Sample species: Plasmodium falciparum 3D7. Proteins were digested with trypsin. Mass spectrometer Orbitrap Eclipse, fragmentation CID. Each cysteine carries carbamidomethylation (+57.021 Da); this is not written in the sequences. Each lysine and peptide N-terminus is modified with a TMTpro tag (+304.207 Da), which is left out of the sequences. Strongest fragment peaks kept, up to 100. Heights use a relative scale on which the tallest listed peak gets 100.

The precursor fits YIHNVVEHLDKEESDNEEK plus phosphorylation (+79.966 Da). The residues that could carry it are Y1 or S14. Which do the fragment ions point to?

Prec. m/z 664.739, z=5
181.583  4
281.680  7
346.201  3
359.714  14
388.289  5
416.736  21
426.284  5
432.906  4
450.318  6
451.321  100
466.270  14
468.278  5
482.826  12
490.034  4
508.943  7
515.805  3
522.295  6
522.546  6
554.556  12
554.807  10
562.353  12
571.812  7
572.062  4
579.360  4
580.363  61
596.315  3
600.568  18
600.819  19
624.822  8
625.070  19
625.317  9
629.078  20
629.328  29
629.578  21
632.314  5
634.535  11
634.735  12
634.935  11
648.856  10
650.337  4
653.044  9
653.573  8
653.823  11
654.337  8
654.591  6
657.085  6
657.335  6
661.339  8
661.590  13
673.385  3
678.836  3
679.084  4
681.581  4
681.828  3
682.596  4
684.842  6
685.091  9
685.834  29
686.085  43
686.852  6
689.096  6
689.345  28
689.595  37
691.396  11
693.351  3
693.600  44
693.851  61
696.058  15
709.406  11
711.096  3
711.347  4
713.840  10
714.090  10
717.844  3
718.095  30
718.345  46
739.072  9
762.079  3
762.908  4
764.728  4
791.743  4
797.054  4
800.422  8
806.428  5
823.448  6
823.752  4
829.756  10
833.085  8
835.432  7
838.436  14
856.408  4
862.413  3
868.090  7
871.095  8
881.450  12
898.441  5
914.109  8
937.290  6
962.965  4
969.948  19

Evidence: b4++ at 416.736, b5++ at 466.270 and b12+++ at 696.058. Fits S14. Does not fit Y1. The peptide is YIHNVVEHLDKEES[Phospho]DNEEK; the site is S14.

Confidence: 99%
Identified fragments: 281.680 y2-H2O++, 346.201 y3-H2O++, 359.714 b3++, 416.736 b4++, 432.906 b8+++, 451.321 y1, 466.270 b5++, 468.278 b1, 508.943 b10+++, 515.805 b6++, 562.353 y2-H2O, 571.812 b7-NH3++, 580.363 y2, 648.856 b8++, 653.044 b11+++, 661.339 parent-NH3^5, 691.396 y3-H2O, 696.058 b12+++, 709.406 y3, 739.072 b13+++, 762.908 b10++, 797.054 y14+++, 806.428 y4-NH3, 823.448 y4, 833.085 b15+++, 868.090 y16+++, 871.095 b16+++, 898.441 y9++, 914.109 b17+++